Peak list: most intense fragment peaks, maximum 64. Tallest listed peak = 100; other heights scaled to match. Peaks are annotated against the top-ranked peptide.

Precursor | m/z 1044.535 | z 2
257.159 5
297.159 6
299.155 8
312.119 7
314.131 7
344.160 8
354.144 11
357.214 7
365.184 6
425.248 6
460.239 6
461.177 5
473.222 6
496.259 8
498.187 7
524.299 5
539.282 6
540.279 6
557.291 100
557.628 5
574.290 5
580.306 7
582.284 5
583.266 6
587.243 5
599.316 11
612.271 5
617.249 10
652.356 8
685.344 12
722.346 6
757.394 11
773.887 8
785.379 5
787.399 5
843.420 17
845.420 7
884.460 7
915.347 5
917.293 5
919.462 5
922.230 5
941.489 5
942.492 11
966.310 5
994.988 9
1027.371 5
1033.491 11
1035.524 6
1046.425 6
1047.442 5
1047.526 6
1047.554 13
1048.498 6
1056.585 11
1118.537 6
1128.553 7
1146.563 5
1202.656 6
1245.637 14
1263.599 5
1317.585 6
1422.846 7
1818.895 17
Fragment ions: 357.214 b_4 | 460.239 y_4 | 539.282 y_5-18 | 557.291 y_5 | 599.316 b_8 | 652.356 y_12^2 | 685.344 y_6 | 773.887 y_15^2 | 785.379 b_10 | 843.420 y_8 | 942.492 y_9 | 994.988 y_21^2 | 1033.491 b_12 | 1035.524 precursor-18^2 | 1128.553 b_13-18 | 1146.563 b_13 | 1202.656 y_11 | 1245.637 b_14 | 1818.895 y_19
Peptide call: VVASGGAGADTFLVSAQPPTDK (confidence 99%)
Elemental formula: C91H146N24O32
Backbone bonds with an ion: 13 of 21
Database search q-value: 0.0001
Protein: Calcium-binding protein (CCNA_02156, A0A0H3C9P8)
Residues: 321-342
Order taken from the database: V2-A3, G5-A7, A9-D10, S15-A16, P19-K22

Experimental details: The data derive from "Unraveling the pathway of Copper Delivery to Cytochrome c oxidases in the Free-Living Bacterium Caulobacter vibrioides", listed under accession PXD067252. Origin (species): Caulobacter vibrioides NA1000. Conditions of this sample: strain: NA1000; material: whole cells. Digestion protease: trypsin. Acquisition instrument: timsTOF Pro.